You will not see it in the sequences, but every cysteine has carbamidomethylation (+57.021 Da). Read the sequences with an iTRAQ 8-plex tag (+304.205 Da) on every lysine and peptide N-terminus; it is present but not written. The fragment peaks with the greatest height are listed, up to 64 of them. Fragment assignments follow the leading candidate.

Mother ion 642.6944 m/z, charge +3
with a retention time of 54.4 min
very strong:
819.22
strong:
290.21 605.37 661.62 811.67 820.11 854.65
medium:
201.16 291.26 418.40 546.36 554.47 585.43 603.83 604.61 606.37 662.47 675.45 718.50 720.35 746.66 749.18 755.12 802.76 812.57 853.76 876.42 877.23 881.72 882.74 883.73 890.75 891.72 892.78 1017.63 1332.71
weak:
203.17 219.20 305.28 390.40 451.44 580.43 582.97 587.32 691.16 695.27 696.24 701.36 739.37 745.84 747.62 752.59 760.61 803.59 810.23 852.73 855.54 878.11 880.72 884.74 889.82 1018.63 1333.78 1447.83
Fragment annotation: y3^2+ (203.17) | y2 (290.21) | a1 (390.40) | b1 (418.40) | b2 (546.36) | b4^2+ (554.47) | y5-H2O (587.32) | b5^2+ (603.83) | y5 (605.37) | y5 isotope (606.37) | b6^2+ (661.62) | b3 (675.45) | y9^2+ (691.16) | y6 (720.35) | y10-NH3^2+ (746.66) | y10^2+ (755.12) | b9^2+ (819.22) | b10^2+ (876.42)
Possible sequences:
1) IQEKVDSIDDR (0.99)
Modifications: only the fixed ones
Elemental formula: C68[13C]14H140N22[15N]2O28
Calculated mass: 1925.0679 Da
Precursor mass error: -3.4 ppm
Intensity explained: 54%
Cleavages seen: 9 of 10
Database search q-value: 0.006
Protein match: Spectrin beta chain (Sptbn1, A6JQC5)
Position in protein: 1246-1256
Observed mass: 1925.061 Da

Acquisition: The sample was obtained from Rattus rattus. The sample: material: INS-1E insulinoma cells; strain: INS-1E. Proteolysis: trypsin. MS instrument: LTQ Orbitrap Velos | fragmentation: CID. MS2 resolution: low (0.5 m/z tolerance).